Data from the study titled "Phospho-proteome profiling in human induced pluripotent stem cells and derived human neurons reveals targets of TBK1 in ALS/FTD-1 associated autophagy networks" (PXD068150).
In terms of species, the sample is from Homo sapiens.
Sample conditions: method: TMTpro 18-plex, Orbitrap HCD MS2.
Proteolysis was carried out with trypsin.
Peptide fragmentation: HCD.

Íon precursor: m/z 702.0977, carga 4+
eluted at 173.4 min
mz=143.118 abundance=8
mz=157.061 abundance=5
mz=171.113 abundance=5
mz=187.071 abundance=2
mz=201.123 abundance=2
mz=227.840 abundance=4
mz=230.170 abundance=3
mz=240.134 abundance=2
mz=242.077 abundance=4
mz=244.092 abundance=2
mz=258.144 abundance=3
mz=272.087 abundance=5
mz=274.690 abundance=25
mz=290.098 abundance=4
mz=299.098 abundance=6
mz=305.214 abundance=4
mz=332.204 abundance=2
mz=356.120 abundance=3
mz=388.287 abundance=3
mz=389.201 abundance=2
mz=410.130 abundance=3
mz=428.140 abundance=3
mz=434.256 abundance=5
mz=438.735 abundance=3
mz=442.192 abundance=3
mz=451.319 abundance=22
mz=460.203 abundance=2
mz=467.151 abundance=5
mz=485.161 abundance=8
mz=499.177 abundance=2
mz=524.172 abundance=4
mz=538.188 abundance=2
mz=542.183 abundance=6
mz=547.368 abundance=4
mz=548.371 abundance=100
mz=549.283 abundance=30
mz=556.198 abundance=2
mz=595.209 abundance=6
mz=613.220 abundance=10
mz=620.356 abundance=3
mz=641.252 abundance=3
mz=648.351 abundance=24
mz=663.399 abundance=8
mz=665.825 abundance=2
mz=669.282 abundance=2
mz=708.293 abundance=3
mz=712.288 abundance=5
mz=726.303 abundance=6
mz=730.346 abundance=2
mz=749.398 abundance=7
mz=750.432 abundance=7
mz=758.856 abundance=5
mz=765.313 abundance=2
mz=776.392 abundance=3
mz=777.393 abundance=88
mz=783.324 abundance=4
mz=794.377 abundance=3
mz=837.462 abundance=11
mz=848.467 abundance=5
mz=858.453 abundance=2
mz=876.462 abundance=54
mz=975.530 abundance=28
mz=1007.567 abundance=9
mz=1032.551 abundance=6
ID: (tmtpro)-EDVEVVGGS(ph)DGEGAIGLSSDPK(tmtpro)
Match probability: 99%
Other contenders: nothing close
Modified residues: a TMTpro tag on the N-terminus, phosphorylation on S9 and a TMTpro tag on K22 | Molecular formula: C103[13C]14H192N25[15N]4O47P | Theoretical neutral mass: 2804.3614 Da | Error: +0.1 ppm | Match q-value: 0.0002 | Protein: Anaphase-promoting complex subunit CDC26 (CDC26, Q8NHZ8) | Precursor neutral mass: 2804.362 Da
Peak labels: y1 451.319 | y2 548.371 | y2^2 274.690 | y3 663.399 | y3^2 332.204 | y4 750.432 | y5 837.462 | y7 1007.567 | b1 434.256 | b2 549.283 | b3 648.351 | b4 777.393 | b5 876.462 | b6 975.530 | b7 1032.551 | b5-H2O 858.453 | a3 620.356 | a4 749.398 | a5 848.467 | internal IG-CO 143.118 | internal IG 171.113 | internal GE 187.071 | internal LS 201.123 | internal GLS-H2O 240.134 | internal GEG 244.092 | internal GLS 258.144 | internal SSD-H2O 272.087 | internal SSD 290.098 | whole tag 305.214